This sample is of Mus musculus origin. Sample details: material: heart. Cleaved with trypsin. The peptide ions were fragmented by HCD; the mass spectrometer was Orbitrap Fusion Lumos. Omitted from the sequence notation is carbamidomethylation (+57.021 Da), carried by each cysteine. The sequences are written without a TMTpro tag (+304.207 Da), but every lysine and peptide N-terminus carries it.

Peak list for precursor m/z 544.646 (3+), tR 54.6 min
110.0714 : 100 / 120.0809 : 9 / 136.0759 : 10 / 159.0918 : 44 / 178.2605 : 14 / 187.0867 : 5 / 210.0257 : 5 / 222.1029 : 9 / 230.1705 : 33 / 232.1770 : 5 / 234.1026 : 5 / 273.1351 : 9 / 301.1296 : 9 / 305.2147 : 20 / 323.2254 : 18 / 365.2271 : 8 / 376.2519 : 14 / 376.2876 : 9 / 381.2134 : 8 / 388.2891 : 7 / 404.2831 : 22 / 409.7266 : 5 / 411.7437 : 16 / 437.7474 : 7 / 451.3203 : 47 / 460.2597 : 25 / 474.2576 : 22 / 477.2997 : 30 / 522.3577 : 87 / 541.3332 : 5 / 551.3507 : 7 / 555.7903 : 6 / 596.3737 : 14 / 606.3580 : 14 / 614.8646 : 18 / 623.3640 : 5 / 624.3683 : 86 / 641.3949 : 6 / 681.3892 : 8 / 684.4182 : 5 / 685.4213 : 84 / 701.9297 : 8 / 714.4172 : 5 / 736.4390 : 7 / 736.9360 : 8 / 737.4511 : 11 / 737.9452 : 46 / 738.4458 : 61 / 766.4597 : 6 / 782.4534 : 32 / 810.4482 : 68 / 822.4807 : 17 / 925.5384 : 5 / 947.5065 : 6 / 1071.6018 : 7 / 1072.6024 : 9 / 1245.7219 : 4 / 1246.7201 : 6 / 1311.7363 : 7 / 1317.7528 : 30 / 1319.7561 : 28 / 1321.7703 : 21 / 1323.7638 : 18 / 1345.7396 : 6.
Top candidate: ATFWHYAK, 99%
Monoisotopic mass: 1630.9117 Da; Explained intensity: 58%; Protein: ATP synthase F(0) complex subunit g, mitochondrial (Atp5mg, Q9CPQ8); Residues: 28-35; Organism: Mus musculus; Observed mass: 1630.916 Da; Specificity: one end was not made by the enzyme; Order not shown by the fragments: none
What each peak is:
110.0714 immonium H
120.0809 immonium F
136.0759 immonium Y
159.0918 immonium W
273.1351 int HY-CO
301.1296 int HY
305.2147 intact tag
376.2519 b1
411.7437 y4²⁺
451.3203 y1
474.2576 b5²⁺
477.2997 b2
522.3577 y2
555.7903 b6²⁺
596.3737 a3
606.3580 b3-H2O
624.3683 b3
685.4213 y3
782.4534 a4
810.4482 b4
822.4807 y4
947.5065 b5